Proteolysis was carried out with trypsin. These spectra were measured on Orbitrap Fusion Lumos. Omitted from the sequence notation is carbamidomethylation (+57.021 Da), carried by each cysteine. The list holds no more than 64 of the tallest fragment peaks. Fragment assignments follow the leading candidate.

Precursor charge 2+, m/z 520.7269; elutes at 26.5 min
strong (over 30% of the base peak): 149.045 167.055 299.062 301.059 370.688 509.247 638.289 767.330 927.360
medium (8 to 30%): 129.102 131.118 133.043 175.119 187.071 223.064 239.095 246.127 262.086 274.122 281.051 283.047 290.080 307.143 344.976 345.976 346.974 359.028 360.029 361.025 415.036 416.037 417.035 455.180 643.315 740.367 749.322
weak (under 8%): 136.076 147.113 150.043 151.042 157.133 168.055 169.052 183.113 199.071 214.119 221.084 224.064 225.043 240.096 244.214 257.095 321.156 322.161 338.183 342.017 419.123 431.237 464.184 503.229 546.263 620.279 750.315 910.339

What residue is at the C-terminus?
That is arginine (R).

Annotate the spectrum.
175.119 is y_1, 338.183 is y_2, 509.247 is y_4, 638.289 is y_5, 767.330 is y_6, 927.360 is y_7, 464.184 is y_7^2, 274.122 is b_2, 321.156 is y_2-17, 620.279 is y_5-18, 749.322 is y_6-18, 910.339 is y_7-17, 455.180 is y_7-18^2, 246.127 is a_2, 419.123 is internal CEE, 133.043 is Imm-C(cam), 136.076 is Imm-Y

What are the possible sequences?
{"ICEEGNYR": "near certain"}

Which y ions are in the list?
y1, y2, y4, y5, y6 and y7.

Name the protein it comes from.
Uncharacterized protein (EHI_194490, C4LZW1), residues 281 to 288.

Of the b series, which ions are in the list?
b2.

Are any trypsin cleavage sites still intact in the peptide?
Zero missed sites.